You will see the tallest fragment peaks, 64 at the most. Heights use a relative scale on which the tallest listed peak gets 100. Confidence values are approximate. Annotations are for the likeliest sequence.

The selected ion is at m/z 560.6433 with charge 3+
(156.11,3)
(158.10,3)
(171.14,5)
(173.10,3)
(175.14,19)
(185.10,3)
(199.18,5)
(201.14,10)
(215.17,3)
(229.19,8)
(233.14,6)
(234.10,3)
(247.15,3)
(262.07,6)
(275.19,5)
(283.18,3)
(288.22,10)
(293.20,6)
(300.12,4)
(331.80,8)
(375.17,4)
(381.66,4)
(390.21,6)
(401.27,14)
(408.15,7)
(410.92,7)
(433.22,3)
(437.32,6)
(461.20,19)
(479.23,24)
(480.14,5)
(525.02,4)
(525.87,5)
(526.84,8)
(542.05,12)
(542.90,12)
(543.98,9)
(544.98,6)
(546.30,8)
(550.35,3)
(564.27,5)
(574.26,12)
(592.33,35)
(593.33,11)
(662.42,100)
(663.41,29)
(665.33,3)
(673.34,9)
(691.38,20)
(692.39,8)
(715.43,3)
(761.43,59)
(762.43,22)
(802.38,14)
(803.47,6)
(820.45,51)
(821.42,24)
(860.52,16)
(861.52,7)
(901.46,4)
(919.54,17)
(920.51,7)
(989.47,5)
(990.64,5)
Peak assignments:
* 175.14 = y(1) +R
* 288.22 = y(2) +I
* 401.27 = y(3) +I
* 201.14 = y(3) 2+
* 715.43 = y(6) +RAS
* 919.54 = y(8) +GF
* 662.42 = b(5)
* 331.80 = b(5) 2+
* 761.43 = b(6) +V
* 158.10 = y(1)-NH3
* 564.27 = b(5)-H3PO4
* 762.43 = b(6) M+1
* 920.51 = y(8) M+1
Interpretation: VQT[Phospho]RPVGFRASIIR, 0.80 / VQTRPVGFRAS[Phospho]IIR, 0.05
Neutral mass: 1678.908 Da

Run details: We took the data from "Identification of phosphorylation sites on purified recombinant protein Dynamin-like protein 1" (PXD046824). In terms of species, the sample is from Homo sapiens. Sample conditions: material: purified recombinant Drp1 protein; extract: in-gel trypsin digest. Run on Orbitrap Fusion. Fragments were measured at unit resolution, so match them within 0.5 m/z.